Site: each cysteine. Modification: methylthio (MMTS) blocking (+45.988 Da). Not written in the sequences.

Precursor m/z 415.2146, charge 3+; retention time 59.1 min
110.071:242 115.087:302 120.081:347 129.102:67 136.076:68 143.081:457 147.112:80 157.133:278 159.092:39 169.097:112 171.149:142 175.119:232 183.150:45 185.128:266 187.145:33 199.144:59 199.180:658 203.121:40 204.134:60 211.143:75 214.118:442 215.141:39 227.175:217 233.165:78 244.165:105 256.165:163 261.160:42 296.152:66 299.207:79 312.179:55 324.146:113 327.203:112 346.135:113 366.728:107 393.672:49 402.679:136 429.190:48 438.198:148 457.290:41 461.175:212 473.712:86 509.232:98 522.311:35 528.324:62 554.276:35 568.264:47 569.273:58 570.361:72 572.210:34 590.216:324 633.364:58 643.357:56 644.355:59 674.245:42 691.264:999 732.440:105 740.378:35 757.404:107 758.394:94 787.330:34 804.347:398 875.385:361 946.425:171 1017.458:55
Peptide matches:
#1 ILAAALTECHR (very high)
Chemical formula: C52H90N16O15S2 | Calculated monoisotopic mass: 1242.6213 Da | Mass error: +0.5 ppm | Intensity explained: 72% | Backbone bonds with an ion: 9 of 10 | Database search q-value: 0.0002 | Neutral mass: 1242.622 Da
Peaks accounted for:
* 175.119 = y1 +R
* 312.179 = y2 +H
* 461.175 = y3 +C
* 590.216 = y4 +E
* 691.264 = y5 +T
* 346.135 = y5 2+
* 804.347 = y6 +L
* 402.679 = y6 2+
* 875.385 = y7 +A
* 438.198 = y7 2+
* 946.425 = y8 +A
* 473.712 = y8 2+
* 1017.458 = y9 +A
* 509.232 = y9 2+
* 227.175 = b2 +IL
* 572.210 = y4-H2O
* 393.672 = y6-H2O 2+
* 429.190 = y7-H2O 2+
* 199.180 = a2
* 115.087 = int(AA-CO)
* 143.081 = int(AA)
* 157.133 = int(LA-CO)
* 185.128 = int(LA)
* 187.145 = int(LT-CO)
* 214.118 = int(AAA)
* 215.141 = int(LT)
* 256.165 = int(LAA)
* 327.203 = int(LAAA)
* 110.071 = imm(H)

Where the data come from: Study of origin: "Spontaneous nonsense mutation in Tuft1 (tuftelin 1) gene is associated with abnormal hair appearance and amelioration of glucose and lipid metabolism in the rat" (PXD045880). The sample was taken from Rattus norvegicus. Protease for the digest: trypsin. Instrument = Orbitrap Exploris 480; fragmentation = HCD.